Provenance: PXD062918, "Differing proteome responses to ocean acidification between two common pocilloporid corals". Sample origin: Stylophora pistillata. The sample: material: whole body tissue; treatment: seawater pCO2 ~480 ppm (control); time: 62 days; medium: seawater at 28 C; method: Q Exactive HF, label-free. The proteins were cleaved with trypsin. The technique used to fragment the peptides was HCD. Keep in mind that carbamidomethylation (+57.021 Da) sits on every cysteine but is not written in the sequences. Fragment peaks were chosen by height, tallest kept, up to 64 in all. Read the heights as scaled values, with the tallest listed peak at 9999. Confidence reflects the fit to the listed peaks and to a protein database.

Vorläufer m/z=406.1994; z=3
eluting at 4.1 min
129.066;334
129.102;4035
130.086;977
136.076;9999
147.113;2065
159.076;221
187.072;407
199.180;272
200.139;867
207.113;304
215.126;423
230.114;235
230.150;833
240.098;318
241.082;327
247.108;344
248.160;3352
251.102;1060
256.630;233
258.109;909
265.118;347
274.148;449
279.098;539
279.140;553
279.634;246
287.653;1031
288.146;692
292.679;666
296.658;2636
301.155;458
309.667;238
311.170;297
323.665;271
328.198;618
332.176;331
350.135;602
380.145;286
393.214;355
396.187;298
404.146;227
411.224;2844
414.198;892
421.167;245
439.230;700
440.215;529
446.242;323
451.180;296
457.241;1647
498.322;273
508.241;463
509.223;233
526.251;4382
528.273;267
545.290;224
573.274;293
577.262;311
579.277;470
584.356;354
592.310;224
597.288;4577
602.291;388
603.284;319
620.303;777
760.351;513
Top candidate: AKQEYADYTK - 99%
Modifications: none
Calculated mass: 1215.5772 Da
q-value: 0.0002
Source protein: 40S ribosomal protein S6 (RPS6, A0A2B4T0W8)
Protein's organism: Stylophora pistillata
Order not shown by the fragments: none
Ion assignments:
129.066;334 <unknown>
129.102;4035 <y1-H2O>
130.086;977 <y1-NH3>
136.076;9999 <immonium Y>
147.113;2065 <y1>
159.076;221 <int AD-CO>
187.072;407 <int AD>
199.180;272 <unknown>
200.139;867 <b2>
207.113;304 <unknown>
215.126;423 <unknown>
230.114;235 <int QE-CO>
230.150;833 <y2-H2O>
240.098;318 <int QE-H2O>
241.082;327 <unknown>
247.108;344 <int YT-H2O>
248.160;3352 <y2>
251.102;1060 <int DY-CO>
256.630;233 <unknown>
258.109;909 <int QE>
265.118;347 <int YT>
274.148;449 <unknown>
279.098;539 <int DY>
279.140;553 <unknown>
279.634;246 <unknown>
287.653;1031 <unknown>
288.146;692 <unknown>
292.679;666 <unknown>
296.658;2636 <unknown>
301.155;458 <unknown>
309.667;238 <unknown>
311.170;297 <b3-NH3>
323.665;271 <unknown>
328.198;618 <b3>
332.176;331 <unknown>
350.135;602 <int YAD>
380.145;286 <int DYT>
393.214;355 <y3-H2O>
396.187;298 <unknown>
404.146;227 <unknown>
411.224;2844 <y3>
414.198;892 <unknown>
421.167;245 <unknown>
439.230;700 <b4-H2O>
440.215;529 <b4-NH3>
446.242;323 <unknown>
451.180;296 <int ADYT>
457.241;1647 <b4>
498.322;273 <unknown>
508.241;463 <y4-H2O>
509.223;233 <unknown>
526.251;4382 <y4>
528.273;267 <unknown>
545.290;224 <unknown>
573.274;293 <y9++>
577.262;311 <unknown>
579.277;470 <y5-H2O>
584.356;354 <unknown>
592.310;224 <a5>
597.288;4577 <y5>
602.291;388 <b5-H2O>
603.284;319 <unknown>
620.303;777 <b5>
760.351;513 <y6>